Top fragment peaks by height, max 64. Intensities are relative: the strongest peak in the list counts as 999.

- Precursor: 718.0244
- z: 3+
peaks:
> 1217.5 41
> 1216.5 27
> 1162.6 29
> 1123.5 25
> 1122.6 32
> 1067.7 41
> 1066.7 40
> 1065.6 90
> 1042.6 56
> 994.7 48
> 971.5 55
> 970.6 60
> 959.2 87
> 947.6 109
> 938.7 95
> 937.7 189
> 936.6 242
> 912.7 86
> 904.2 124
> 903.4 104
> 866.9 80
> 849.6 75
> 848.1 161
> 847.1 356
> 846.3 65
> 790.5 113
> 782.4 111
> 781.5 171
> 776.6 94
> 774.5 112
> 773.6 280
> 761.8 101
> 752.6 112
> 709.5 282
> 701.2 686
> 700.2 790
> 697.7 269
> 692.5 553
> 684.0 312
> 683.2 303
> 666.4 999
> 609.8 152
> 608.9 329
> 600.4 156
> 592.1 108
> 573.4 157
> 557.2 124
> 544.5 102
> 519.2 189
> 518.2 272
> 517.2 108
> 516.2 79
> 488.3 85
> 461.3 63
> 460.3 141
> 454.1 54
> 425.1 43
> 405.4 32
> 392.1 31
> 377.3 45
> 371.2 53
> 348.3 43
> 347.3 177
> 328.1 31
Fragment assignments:
347.3,y3 +SIK
460.3,y4 +L
573.4,y5 +L
773.6,y7 +SL
936.6,y8 +Y
1065.6,y9 +E
371.2,b3 +QEI
557.2,b4 +E[Carbamidomethyl]
544.5,b8(2+)
1216.5,b9 +E
608.9,b9(2+)
790.5,b12(2+) +YSL
847.1,b13(2+) +L
903.4,b14(2+) +L
709.5,y12-H2O(2+)
700.2,b5-NH3
781.5,b12-H2O(2+)
774.5,y7 13C
1066.7,y9 13C
Peptide: QEIE[Carbamidomethyl]C[Carbamidomethyl]QNQEYSLLLSIK (40%) / [Carbamidomethyl]-QEIEC[Carbamidomethyl]QNQEYSLLLSIK (25%) / QE[Carbamidomethyl]IEC[Carbamidomethyl]QNQEYSLLLSIK (10%)
Localization is not certain.

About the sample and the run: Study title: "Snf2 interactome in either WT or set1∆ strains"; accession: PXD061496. Sampled organism(s): Saccharomyces cerevisiae. The study asks whether the histone H3K4 methyltransferase complex SET1C/COMPASS interacts with and methylates the SWI/SNF remodeler subunit Snf2 in vivo. GFP-tagged Snf2 was affinity-purified with GFP nanobodies from wild-type and set1 deletion yeast strains (three biological replicates each, plus untagged controls), and co-purifying proteins and modifications were identified by LC-MS/MS. Recorded for this sample: material: Snf2-GFP affinity purification; extract: GFP nanobody pull-down, in-gel trypsin digest. Cleavage enzyme: trypsin. The measurements were made on Orbitrap Fusion. The fragment scans are low resolution (about ±0.5 m/z).